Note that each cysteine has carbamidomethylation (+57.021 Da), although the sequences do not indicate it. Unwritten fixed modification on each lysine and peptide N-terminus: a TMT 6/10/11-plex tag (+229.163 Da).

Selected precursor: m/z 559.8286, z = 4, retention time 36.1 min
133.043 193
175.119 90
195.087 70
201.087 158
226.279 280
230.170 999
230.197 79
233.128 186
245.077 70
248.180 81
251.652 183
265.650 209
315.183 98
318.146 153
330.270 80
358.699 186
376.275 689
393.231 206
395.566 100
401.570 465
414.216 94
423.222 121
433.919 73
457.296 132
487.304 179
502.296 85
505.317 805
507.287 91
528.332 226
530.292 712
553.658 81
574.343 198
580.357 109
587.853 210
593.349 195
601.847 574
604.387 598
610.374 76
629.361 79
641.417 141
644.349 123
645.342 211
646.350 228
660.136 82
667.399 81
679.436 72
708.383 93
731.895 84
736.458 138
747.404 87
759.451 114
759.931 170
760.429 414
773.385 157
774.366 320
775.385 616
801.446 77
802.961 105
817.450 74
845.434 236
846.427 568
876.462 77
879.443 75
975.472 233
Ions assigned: 376.28: y1 +K, 505.32: y2 +E, 604.39: y3 +V, 393.23: b1 +Y, 530.29: b2 +H, 265.65: b2(2+), 629.36: b3 +V, 315.18: b3(2+), 358.70: b4(2+) +S, 845.43: b5 +E, 423.22: b5(2+), 601.85: b6(2+) +K, 401.57: b6(3+), 433.92: b7(3+) +P, 507.29: b9(3+) +YG, 487.30: y2-H2O, 414.22: b5-H2O(2+), 502.30: a2, 318.15: int(PYG), 574.34: int(SEK), 230.17: whole tag
First choice: YHVSEKPYGIVEK
Probability: 0.99
Chemical formula: C96[13C]12H169N20[15N]3O27; Share of listed intensity explained: 50%; Protein's organism: Homo sapiens; Residues the ladder does not order: Y8-G9

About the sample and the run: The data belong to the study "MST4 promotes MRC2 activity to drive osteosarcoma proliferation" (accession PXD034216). The analysed material came from Homo sapiens. Sample details: strain: SaOS-2; material: osteosarcoma cells; tmt mix: MST4 overexpression and empty vector control, three replicates each. Peptides were generated by digestion with trypsin. Measured on Orbitrap Fusion (HCD).